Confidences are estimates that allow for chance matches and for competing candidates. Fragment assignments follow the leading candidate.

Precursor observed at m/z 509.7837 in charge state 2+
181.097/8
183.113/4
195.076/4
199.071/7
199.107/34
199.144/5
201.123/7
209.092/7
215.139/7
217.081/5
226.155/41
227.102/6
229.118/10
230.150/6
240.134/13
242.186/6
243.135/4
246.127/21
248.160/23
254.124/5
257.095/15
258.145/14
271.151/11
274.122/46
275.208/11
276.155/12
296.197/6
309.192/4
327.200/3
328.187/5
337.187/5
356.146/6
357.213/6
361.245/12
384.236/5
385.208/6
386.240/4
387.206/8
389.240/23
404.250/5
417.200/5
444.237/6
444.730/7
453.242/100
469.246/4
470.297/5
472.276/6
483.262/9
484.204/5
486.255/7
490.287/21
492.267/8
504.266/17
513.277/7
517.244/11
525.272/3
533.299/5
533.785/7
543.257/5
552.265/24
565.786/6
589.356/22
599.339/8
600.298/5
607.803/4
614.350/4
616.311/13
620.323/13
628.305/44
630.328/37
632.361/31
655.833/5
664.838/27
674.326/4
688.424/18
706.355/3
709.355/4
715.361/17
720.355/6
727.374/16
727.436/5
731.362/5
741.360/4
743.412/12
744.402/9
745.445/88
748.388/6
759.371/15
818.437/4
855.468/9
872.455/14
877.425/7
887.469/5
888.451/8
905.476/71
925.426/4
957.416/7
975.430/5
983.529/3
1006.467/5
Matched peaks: y2 +EK = 276.16; y3 +I = 389.24; y4 +D = 504.27; y5 +K = 632.36; y6 +L = 745.45; y7 +C[Carbamidomethyl] = 905.48; y7 2+ = 453.24; b2 +IC[Carbamidomethyl] = 274.12; b3 +L = 387.21; b5 +KD = 630.33; b6 +I = 743.41; b7 +E = 872.46; y2-H2O = 258.15; y4-H2O = 486.26; y5-H2O = 614.35; y6-H2O = 727.44; y7-H2O = 887.47; y7-NH3 = 888.45; y7-H2O 2+ = 444.24; y7-NH3 2+ = 444.73; a2 = 246.13; internal DI-CO = 201.12; internal IE-CO = 215.14; internal DI = 229.12; internal LK = 242.19; internal IE = 243.14; internal LKD = 357.21; internal LKDI = 470.30; internal C[Carbamidomethyl]LKD = 517.24
Peptide call: IC[Carbamidomethyl]LKDIEK
Confidence in the match: 99%
Modified residues: carbamidomethylation on C2
Molecular formula: C44H79N11O14S
Theoretical neutral mass: 1017.5529 Da
Mass error: -0.0 ppm
Matched intensity: 47%
Source protein: 1,3-beta-glucanosyltransferase (CTHT_0035460, G0S6S8)
Protein positions: 73-80
Organism: Chaetomium thermophilum
Neutral mass: 1017.553 Da
Order taken from the database: none

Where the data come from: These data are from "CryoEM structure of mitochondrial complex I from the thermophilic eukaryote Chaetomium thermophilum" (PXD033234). Taxon: Thermochaetoides thermophila. Conditions of this sample: material: purified mitochondrial complex I. The protease here was trypsin. The instrument was Orbitrap Fusion Lumos, and the fragmentation method was HCD.